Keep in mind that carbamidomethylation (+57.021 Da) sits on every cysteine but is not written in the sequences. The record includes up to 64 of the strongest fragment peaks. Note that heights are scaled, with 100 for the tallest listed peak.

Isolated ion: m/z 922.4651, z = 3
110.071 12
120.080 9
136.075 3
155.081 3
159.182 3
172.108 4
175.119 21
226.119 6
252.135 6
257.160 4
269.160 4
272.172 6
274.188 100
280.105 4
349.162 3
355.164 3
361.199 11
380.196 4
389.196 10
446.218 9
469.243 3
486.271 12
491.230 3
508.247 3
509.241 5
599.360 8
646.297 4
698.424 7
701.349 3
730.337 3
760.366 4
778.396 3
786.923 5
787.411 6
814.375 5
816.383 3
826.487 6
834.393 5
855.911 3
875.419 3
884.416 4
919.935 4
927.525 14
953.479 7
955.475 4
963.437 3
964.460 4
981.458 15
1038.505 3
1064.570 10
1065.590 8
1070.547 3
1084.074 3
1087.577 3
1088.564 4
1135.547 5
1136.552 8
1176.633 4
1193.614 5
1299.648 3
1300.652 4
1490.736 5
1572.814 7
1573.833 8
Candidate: [Acetyl]-AVPPGHGPFSGFPGPQEHTQVLPDVR
Match probability: 0.90
Mods: acetylation on the N-terminus | Chemical formula: C126H185N35O36 | Calculated mass: 2764.3721 Da | Precursor mass error: +0.5 ppm | Bonds covered: 10 of 25 | Precursor neutral mass: 2764.373 Da
Peak assignments:
110.071 12 immonium H
120.080 9 immonium F
136.075 3 none
155.081 3 internal PG
159.182 3 none
172.108 4 none
175.119 21 y1
226.119 6 internal PQ
252.135 6 internal PPG
257.160 4 y2-17
269.160 4 none
272.172 6 none
274.188 100 y2
280.105 4 none
349.162 3 internal PGHG
355.164 3 internal PQE
361.199 11 none
380.196 4 internal PGPQ
389.196 10 internal PPGH
446.218 9 internal PPGHG
469.243 3 y4-17
486.271 12 y4
491.230 3 none
508.247 3 none
509.241 5 none
599.360 8 y5
646.297 4 internal PGPQEH
698.424 7 y6
701.349 3 y12-17(2+)
730.337 3 none
760.366 4 none
778.396 3 y14-17(2+)
786.923 5 y14(2+)
787.411 6 none
814.375 5 none
816.383 3 none
826.487 6 y7
834.393 5 none
855.911 3 none
875.419 3 none
884.416 4 none
919.935 4 b18(2+)
927.525 14 y8
953.479 7 none
955.475 4 none
963.437 3 none
964.460 4 none
981.458 15 none
1038.505 3 none
1064.570 10 y9
1065.590 8 none
1070.547 3 none
1084.074 3 none
1087.577 3 none
1088.564 4 none
1135.547 5 none
1136.552 8 none
1176.633 4 none
1193.614 5 y10
1299.648 3 none
1300.652 4 none
1490.736 5 none
1572.814 7 y14
1573.833 8 none

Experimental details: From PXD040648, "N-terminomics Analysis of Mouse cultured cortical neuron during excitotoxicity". Sample origin: Mus musculus. The study asks which neuronal proteins are proteolytically processed during glutamate-induced excitotoxicity, using N-terminomics (TAILS) on cultured mouse cortical neurons. Untreated neurons and neurons treated with 100 µM glutamate, with or without 20 µM calpeptin, for 30 or 240 min were differentially dimethyl-labelled and combined 1:1, in three biological replicates. These runs appear to be fractions of a calpeptin plus glutamate, 240 min, replicate 3 mix. Recorded for this sample: strain: C57BL/6; material: primary cortical neurons (embryonic, 7 days in vitro); medium: neurobasal medium with B27; extract: N-terminal peptide enrichment (TAILS); fraction: fraction 2. Proteins were cut into peptides with trypsin. The peptide ions were fragmented by HCD; the mass spectrometer was LTQ Orbitrap.